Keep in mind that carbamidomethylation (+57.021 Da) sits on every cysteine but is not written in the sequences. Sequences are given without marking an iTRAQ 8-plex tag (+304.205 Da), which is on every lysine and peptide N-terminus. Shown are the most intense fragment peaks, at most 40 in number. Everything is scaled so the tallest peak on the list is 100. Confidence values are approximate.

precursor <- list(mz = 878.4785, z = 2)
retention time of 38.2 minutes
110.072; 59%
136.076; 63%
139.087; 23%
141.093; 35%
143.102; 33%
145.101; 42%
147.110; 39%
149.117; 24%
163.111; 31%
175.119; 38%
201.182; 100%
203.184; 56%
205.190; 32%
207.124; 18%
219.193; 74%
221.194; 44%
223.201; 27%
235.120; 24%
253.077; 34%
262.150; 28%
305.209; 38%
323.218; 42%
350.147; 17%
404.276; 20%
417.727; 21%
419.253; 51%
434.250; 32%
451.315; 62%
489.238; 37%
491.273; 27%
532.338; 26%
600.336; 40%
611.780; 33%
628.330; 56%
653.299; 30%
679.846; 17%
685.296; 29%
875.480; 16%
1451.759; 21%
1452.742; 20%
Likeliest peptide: NILDDMNNAK
Probability correct: 90%
Modified residues: only the fixed ones; Elemental formula: C60[13C]14H126N20[15N]2O24S; Precursor mass error: -1.2 ppm; Intensity explained: 11%; Backbone bonds with an ion: 4 of 9; Protein: Uncharacterized protein (C7M84_018647, A0A423U987); Protein positions: 386-395; Protein's organism: Penaeus vannamei; Observed mass: 1754.942 Da; Residues whose order the peaks leave open: L3-D5, M6-A9
Assigned peaks:
ion	m/z
b1	419.253
y1	451.315
b2	532.338
b5	875.480

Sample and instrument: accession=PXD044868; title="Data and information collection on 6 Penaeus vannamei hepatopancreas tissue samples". Species: Penaeus vannamei. Sample details: material: hepatopancreas; treatment: white spot syndrome virus infection; time: 12 h post infection. Digested with trypsin. Instrument of acquisition: Q Exactive HF.